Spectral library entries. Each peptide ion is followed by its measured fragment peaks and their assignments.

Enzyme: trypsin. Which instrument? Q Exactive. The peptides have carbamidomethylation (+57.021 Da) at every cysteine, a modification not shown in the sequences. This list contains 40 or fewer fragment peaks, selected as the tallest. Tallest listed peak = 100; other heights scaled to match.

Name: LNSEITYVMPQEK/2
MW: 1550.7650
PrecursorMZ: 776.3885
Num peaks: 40
102.06 7 imm E
110.07 16
120.08 6
129.10 13 y1-H2O
136.08 18 imm Y
147.11 7 y1
183.11 18
197.13 12
202.08 11
214.12 34
215.14 33
226.12 25
228.13 15 b2
240.14 5
243.13 12
265.12 12
276.16 8 y2
297.16 5 b3-H2O
331.12 7 NSE internal
341.15 21
355.16 20 PQE internal
364.19 11 TYV internal
386.20 5 y3-H2O
422.17 7
423.20 21
443.87 8
460.15 5
466.23 7
501.27 100 y4
504.21 18
597.28 5
606.26 58
632.31 22 y5
727.45 6
731.37 5 y6
877.92 5
890.49 6
894.43 7 y7
1244.69 39
1422.14 8
Estimated confidence: 99%